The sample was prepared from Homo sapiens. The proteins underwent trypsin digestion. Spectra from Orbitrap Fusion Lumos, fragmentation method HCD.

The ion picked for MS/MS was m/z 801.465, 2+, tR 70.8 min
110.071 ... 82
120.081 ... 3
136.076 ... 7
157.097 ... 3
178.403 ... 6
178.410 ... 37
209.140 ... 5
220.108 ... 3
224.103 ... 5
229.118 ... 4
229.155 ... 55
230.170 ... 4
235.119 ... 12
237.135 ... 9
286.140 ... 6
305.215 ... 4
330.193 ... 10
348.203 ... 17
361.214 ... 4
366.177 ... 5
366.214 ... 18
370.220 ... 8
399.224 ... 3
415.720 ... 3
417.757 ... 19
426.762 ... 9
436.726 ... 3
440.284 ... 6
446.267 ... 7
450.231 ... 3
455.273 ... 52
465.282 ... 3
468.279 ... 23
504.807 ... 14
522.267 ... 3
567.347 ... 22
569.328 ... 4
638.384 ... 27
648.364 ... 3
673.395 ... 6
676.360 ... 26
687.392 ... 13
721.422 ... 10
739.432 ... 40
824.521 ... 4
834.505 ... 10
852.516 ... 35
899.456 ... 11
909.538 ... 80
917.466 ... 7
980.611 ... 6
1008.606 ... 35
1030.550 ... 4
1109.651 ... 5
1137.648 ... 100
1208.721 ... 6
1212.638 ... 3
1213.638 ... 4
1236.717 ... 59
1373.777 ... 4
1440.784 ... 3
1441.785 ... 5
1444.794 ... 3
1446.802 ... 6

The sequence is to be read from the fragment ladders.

The precursor ion at m/z 801.465 carries charge 2+, so its neutral mass is 1600.915 Da.

The y-ion series, read from the C-terminus, with a start of 19.018 (water plus a proton):
y2 229.155: +210.137 = a mass that would fit L/I + P
y3 366.214: +137.059 = H
y4 465.282: +99.068 = V
Intact peptide (MH+) less the final y ion: 1136.64 = residues left unassigned

The b series is read from the N-terminus and starts from a proton (1.007):
b1 468.279: +467.272 = Y with the terminal +304.21
b2 567.347: +99.068 = V
b3 638.384: +71.037 = A
b4 739.432: +101.048 = T
b5 852.516: +113.084 = L/I
b6 909.538: +57.022 = G
b7 1008.606: +99.068 = V
b8 1137.648: +129.042 = E
b9 1236.717: +99.069 = V
b10 1373.777: +137.060 = H
MH+ minus water minus the last b ion: 210.14 = a mass that would fit L/I + P

From these steps alone: (tmtpro)-YVATLGVEVH[210.137 Da]. Any L could be I.

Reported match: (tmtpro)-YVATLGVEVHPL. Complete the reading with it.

PL accounts for the 210.137 gap (calc. 210.137).
Peptide mass: 1600.915 Da (calculated).

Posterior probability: 0.99
What each peak is: imm H = 110.071, imm Y = 136.076, internal GV = 157.097, internal VH-CO = 209.140, internal VE = 229.118, y_2 = 229.155, internal HP = 235.119, internal VH = 237.135, internal GVE = 286.140, tag ion = 305.215, y_3-H2O = 348.203, internal EVH = 366.177, y_3 = 366.214, internal LGVE = 399.224, a_1 = 440.284, y_4 = 465.282, b_1 = 468.279, b_2 = 567.347, b_3 = 638.384, b_10^2 = 687.392, b_4-H2O = 721.422, b_4 = 739.432, a_5 = 824.521, b_5-H2O = 834.505, b_5 = 852.516, b_6 = 909.538, a_7 = 980.611, b_7 = 1008.606, a_8 = 1109.651, b_8 = 1137.648, a_9 = 1208.721, b_9 = 1236.717, b_10 = 1373.777